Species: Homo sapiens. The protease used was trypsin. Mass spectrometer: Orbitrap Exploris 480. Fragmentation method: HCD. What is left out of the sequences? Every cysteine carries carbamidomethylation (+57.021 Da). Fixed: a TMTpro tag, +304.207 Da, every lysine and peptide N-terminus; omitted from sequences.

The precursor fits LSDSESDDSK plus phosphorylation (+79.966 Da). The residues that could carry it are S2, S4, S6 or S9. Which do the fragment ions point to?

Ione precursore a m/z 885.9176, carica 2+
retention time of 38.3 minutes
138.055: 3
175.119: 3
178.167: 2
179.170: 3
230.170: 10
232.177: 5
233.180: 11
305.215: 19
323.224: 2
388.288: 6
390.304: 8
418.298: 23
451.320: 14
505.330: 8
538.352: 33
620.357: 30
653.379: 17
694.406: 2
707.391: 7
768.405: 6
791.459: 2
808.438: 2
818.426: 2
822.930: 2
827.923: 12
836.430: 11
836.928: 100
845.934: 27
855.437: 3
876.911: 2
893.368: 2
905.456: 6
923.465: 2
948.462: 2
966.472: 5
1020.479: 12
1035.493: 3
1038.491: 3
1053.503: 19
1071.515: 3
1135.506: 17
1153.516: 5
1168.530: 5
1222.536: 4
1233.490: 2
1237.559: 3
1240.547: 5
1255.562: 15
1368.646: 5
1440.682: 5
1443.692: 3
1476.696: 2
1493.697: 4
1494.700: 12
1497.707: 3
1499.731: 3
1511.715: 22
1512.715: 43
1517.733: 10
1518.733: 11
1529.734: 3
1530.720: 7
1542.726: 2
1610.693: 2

Ion evidence (b4 at 707.391 and b5 at 836.430) fits S6, not S4. What is seen for y2 at 538.352, y3 at 653.379 and y4 at 768.405 fits S6 and does not fit S9. The assignment to S6 agrees with b2 at 505.330, b3 at 620.357 and b5 at 836.430, while the assignment to S2 does not. The modified site is S6, giving LSDSES(ph)DDSK.

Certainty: 0.98
Explained peaks:
tag ion: 305.215
a1: 390.304
b1: 418.298
y1: 451.320
b2: 505.330
y2: 538.352
b3: 620.357
y3: 653.379
b4: 707.391
y4: 768.405
a5: 808.438
b5-18: 818.426
b5: 836.430
precursor-98^2: 836.928
precursor-18^2: 876.911
b6-98: 905.456
y6-98: 966.472
b7-98: 1020.479
y7-98: 1053.503
b8-98: 1135.506
y8-98: 1168.530
b9-98: 1222.536
b8: 1233.490
y9-98: 1255.562